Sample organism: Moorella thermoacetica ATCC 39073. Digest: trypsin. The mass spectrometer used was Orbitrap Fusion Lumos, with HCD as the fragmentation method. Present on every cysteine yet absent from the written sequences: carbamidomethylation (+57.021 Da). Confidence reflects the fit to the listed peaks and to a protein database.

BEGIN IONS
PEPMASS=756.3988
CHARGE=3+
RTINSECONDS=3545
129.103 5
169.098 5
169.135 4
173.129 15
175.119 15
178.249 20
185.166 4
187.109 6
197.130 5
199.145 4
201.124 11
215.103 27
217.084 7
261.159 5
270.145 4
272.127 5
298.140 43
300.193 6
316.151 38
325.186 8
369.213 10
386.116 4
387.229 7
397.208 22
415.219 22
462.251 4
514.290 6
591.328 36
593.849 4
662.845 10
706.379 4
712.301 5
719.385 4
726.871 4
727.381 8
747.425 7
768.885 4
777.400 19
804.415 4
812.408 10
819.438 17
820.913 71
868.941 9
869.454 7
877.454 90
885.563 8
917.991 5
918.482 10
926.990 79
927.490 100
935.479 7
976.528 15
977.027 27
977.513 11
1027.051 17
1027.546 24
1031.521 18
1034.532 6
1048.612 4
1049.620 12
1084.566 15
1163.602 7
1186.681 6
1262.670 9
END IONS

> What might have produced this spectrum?
VDTVVISTQHRPDIDMATLR (confidence 99%)

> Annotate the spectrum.
173.129 [int. TV-28], 175.119 [y1], 187.109 [a2], 199.145 [int. VV], 201.124 [int. TV], 215.103 [b2], 217.084 [int. DT], 298.140 [b3-18], 300.193 [int. TVV], 316.151 [b3], 397.208 [b4-18], 415.219 [b4], 514.290 [b5], 591.328 [y5], 662.845 [y11^2+], 726.871 [y12^2+], 768.885 [y13-17^2+], 777.400 [y13^2+], 812.408 [y14-17^2+], 819.438 [y7], 820.913 [y14^2+], 868.941 [y15-17^2+], 877.454 [y15^2+], 917.991 [y16-18^2+], 918.482 [y16-17^2+], 926.990 [y16^2+], 927.490 [y16^2+ isotope], 976.528 [y17^2+], 977.027 [y17^2+ isotope], 1027.051 [y18^2+], 1027.546 [y18^2+ isotope], 1031.521 [y9], 1084.566 [y19^2+]

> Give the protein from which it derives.
S-adenosylmethionine synthase (metK, Q2RK28), residues 191 to 210; it is shared, with other genes numbering 1.

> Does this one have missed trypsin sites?
No site was missed.